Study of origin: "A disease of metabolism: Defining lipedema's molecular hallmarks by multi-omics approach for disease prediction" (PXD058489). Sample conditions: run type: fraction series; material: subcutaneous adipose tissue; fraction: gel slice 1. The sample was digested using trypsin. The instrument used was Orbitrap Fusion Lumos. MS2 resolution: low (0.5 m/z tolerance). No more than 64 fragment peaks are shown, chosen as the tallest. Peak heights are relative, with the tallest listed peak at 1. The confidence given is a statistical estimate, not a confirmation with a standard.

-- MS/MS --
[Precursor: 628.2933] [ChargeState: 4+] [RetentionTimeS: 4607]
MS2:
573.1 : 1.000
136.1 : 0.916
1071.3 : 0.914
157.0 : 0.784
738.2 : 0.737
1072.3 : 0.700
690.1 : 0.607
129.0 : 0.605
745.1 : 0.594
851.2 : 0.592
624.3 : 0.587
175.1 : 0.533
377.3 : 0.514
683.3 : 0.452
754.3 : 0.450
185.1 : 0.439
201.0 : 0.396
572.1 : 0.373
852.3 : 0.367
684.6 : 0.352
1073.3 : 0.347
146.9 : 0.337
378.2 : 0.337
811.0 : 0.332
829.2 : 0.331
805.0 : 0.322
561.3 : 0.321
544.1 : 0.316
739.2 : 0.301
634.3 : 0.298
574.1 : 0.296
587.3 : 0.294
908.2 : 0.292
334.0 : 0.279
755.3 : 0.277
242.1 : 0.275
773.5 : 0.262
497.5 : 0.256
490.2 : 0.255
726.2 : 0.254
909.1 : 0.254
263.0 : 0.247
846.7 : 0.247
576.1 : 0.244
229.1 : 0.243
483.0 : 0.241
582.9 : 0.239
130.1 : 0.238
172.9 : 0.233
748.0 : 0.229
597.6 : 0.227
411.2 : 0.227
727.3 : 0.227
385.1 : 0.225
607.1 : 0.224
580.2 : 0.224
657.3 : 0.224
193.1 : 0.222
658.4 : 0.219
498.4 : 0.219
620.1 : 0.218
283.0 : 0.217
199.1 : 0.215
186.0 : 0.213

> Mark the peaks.
175.1 y1, 490.2 y4, 561.3 y5, 576.1 y10^2, 634.3 y11^2, 805.0 y14^2, 385.1 b3, 193.1 b3^2, 683.3 b6, 754.3 b7, 773.5 b14^2, 846.7 b15^2, 157.0 y1-H2O, 242.1 a2, 690.1 y6 or y12^2, 748.0 y13^2 or y20^3, 755.3 b7 M+1

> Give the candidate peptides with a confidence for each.
LRDLQGAM[+15.9949]DDLDADM[+15.9949]KEAESVR (prob. 99%)

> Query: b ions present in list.
b3, b6, b7, b14 and b15.

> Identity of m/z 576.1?
At m/z 576.1: y10^2, corresponding to the last 10 residues (ADMKEAESVR), charge 2+.

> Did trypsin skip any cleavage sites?
Yes, 2: after R2 and K16.

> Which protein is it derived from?
Utrophin (UTRN, P46939), residues 2693 to 2714.